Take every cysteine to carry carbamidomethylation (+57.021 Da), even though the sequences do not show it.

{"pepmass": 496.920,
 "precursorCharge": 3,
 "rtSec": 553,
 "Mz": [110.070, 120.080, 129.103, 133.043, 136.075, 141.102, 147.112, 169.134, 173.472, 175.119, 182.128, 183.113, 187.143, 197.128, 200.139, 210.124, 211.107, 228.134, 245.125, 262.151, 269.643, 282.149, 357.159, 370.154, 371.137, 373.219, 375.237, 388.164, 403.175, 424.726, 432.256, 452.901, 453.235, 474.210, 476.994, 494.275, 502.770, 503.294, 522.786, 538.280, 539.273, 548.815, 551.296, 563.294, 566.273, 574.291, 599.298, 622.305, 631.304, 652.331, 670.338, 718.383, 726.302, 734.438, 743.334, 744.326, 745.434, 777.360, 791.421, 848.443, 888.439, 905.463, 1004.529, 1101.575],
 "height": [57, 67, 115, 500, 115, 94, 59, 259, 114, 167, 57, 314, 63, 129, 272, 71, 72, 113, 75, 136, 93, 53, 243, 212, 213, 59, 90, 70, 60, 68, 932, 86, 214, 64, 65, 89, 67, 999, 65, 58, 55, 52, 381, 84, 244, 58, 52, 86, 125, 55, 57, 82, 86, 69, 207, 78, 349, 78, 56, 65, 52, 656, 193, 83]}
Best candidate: QVCPVCK[+114.0429]AGISR
Estimated confidence: confident
Chemical formula: C60H105N21O19S2
Calculated mass: 1487.7337 Da
Backbone bonds with an ion: 10 of 11
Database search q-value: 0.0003
Species: Mus musculus
Explained peaks: 133.043 C(cam) immonium | 169.134 internal PV-CO | 175.119 y1 | 197.128 internal PV | 200.139 a2 | 210.124 b2-H2O | 211.107 b2-NH3 | 228.134 b2 | 245.125 y2-NH3 | 262.151 y2 | 357.159 internal VCP | 370.154 b3-H2O | 371.137 b3-NH3 | 373.219 y6²⁺ | 375.237 y3 | 388.164 b3 | 403.175 internal CK[+114.0429] | 432.256 y4 | 453.235 y7²⁺ | 474.210 internal CK[+114.0429]A | 502.770 y8²⁺ | 503.294 y5 | 551.296 y9²⁺ | 566.273 b5-H2O | 599.298 internal PVCK[+114.0429] | 622.305 y10-H2O²⁺ | 670.338 internal PVCK[+114.0429]A | 726.302 b6-H2O | 745.434 y6 | 888.439 y7-NH3 | 905.463 y7 | 1004.529 y8 | 1101.575 y9

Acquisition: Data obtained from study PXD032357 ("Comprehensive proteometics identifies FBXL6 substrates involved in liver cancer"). The sample originates from Mus musculus. Conditions of this sample: material: liver tissue; health: normal tissue. Protein digestion was performed with trypsin. Data were collected with HCD fragmentation on Orbitrap Fusion.